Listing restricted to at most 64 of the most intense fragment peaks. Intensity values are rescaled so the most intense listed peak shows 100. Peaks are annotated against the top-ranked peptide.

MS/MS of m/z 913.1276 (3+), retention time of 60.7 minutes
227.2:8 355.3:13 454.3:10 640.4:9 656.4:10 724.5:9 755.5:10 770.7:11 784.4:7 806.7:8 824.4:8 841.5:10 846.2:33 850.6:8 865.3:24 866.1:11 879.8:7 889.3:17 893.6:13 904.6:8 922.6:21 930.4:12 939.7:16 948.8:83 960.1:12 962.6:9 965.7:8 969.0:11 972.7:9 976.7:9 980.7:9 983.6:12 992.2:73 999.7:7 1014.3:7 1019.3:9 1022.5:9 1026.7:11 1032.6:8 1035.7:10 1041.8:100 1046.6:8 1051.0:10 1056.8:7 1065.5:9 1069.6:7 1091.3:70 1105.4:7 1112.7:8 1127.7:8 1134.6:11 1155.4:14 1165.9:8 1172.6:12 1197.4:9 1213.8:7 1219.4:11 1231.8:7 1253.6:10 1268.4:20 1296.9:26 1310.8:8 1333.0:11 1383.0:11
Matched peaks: 724.5 is y5+, 1310.8 is y11+, 948.8 is y16++, 992.2 is y17++ +S, 1041.8 is y18++ +V, 1091.3 is y19++ +V, 1155.4 is y20++ +K, 770.7 is y20+++, 1219.4 is y21++ +E, 1268.4 is y22++ +P, 846.2 is y22+++, 656.4 is b6+, 755.5 is b7+ +V, 1065.5 is y9-NH3+, 824.4 is b8-H2O+
Best hit: AMPEKVVSPPFPFVETAADTYERR
Certainty: very likely
Other candidates: -
Modifications: none
Elemental formula: C124H189N31O37S
Theoretical neutral mass: 2736.3581 Da
Mass error: +1.0 ppm
Backbone bonds with an ion: 9 of 23
Observed mass: 2736.361 Da
Order not fixed by the main ion series: A1-M2, P9-F13, V14-D19, T20-R24

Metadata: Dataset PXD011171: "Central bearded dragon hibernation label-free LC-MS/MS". Taxonomy: Pogona vitticeps. Proteins were subjected to digestion with trypsin. Acquisition instrument: Orbitrap Fusion Lumos. The fragment scans are low resolution (about ±0.5 m/z).